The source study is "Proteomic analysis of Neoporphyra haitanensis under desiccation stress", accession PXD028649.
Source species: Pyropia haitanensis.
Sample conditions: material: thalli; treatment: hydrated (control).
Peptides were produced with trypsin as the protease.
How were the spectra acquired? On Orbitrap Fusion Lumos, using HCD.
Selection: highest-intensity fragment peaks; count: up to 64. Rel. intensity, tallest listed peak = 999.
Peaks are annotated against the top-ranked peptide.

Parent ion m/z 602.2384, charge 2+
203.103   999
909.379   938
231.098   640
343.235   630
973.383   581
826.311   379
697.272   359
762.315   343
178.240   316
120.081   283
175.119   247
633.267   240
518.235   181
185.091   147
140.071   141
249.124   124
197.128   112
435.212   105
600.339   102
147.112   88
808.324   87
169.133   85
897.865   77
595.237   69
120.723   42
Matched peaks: 120.08 is immonium F, 175.12 is y(1)+, 203.10 is a(2)+, 231.10 is b(2)+, 435.21 is y(3)+, 633.27 is y(5)-CH4SO+, 697.27 is y(5)+, 762.32 is y(6)-CH4SO+, 826.31 is y(6)+, 909.38 is y(7)-CH4SO+, 973.38 is y(7)+
Candidate peptides:
1. TEFEDM[Oxidation]MER (70%)
2. TEFEDMM[Oxidation]ER (30%)
Same sequence; the site is what is uncertain.
From protein: Uncharacterized protein (I4F81_010213, A0ACC3CD10) | Location: 251-259 | Measured neutral mass: 1202.462 Da